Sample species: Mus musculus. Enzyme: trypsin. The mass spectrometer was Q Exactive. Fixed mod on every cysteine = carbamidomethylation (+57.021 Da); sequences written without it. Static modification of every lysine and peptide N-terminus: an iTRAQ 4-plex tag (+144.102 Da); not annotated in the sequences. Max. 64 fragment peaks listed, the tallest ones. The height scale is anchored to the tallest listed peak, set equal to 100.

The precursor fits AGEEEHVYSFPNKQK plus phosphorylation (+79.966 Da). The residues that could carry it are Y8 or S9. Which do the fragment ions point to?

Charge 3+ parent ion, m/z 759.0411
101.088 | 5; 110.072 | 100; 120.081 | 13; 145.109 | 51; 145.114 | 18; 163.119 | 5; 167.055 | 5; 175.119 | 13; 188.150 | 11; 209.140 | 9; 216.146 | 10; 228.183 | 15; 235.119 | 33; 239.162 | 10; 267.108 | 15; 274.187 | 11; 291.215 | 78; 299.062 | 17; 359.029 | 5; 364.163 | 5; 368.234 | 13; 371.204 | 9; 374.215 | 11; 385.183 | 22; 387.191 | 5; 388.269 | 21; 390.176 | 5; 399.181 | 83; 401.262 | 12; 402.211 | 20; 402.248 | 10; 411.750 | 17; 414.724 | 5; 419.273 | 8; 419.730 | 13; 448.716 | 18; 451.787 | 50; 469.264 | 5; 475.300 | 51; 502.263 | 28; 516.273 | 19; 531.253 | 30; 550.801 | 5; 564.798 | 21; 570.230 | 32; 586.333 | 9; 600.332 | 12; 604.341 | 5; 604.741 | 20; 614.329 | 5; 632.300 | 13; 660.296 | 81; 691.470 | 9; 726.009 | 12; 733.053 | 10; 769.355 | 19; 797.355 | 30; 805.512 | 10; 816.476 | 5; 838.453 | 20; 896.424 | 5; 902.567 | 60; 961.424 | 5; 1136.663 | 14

With the modification at Y8, the peptide reads AGEEEHVY[+79.9663]SFPNKQK. Evidence: b(8)(2+) at 570.230 and y(7) at 1136.663. Fits Y8. Does not fit S9.

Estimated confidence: secure, 98%
Marked peaks: 110.072 -> immonium H; 399.181 -> b(6)(2+); 660.296 -> b(5); 291.215 -> y(1); 902.567 -> y(5); 145.109 -> tag ion; 451.787 -> y(5)(2+); 570.230 -> b(8)(2+); 531.253 -> b(4); 797.355 -> b(6); 402.211 -> b(3); 604.741 -> b(9)-H2O(2+); 769.355 -> a(6); 448.716 -> b(7)(2+); 267.108 -> internal-EH; 1136.663 -> y(7); 632.300 -> a(5); 120.081 -> immonium F; 401.262 -> y(2)-H2O; 374.215 -> a(3); 274.187 -> y(1)-NH3; 188.150 -> a(1); 216.146 -> b(1); 402.248 -> y(2)-NH3; 805.512 -> y(4); 691.470 -> y(3); 419.273 -> y(2); 390.176 -> b(6)-H2O(2+); 896.424 -> b(7)